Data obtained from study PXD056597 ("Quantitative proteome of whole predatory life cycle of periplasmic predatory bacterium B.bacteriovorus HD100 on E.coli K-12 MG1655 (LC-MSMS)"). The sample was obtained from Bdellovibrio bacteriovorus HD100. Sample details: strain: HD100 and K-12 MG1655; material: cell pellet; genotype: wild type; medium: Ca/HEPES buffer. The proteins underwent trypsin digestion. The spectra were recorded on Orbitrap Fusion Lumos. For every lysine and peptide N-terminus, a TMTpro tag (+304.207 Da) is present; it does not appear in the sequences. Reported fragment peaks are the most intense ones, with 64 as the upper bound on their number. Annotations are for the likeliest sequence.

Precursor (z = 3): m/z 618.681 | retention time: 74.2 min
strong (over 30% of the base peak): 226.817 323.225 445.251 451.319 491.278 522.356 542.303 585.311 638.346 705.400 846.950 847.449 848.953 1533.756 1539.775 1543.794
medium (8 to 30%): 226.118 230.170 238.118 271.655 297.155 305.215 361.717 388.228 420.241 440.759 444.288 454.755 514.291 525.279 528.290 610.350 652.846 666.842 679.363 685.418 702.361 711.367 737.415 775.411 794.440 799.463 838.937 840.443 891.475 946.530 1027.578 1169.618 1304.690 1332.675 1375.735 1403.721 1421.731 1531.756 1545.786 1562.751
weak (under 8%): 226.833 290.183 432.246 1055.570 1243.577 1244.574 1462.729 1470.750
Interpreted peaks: cleaved tag (305.215), b3++ (361.717), y1 (451.319), b4++ (454.755), y2 (522.356), b5++ (528.290), b6++ (585.311), b7++ (666.842), y3 (685.418), b8++ (702.361), b3-NH3 (705.400), y4 (799.463), b4-NH3 (891.475), y5 (946.530), a5 (1027.578), b5 (1055.570), b6 (1169.618), a7 (1304.690), b7 (1332.675), b8 (1403.721)
Assignment: RFNWFNYAK [very high]
Mods: only the fixed ones
Calculated monoisotopic mass: 1853.0234 Da
Explained intensity: 25%
Bonds covered: 6 of 8
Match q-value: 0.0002
Taxon: Bdellovibrio bacteriovorus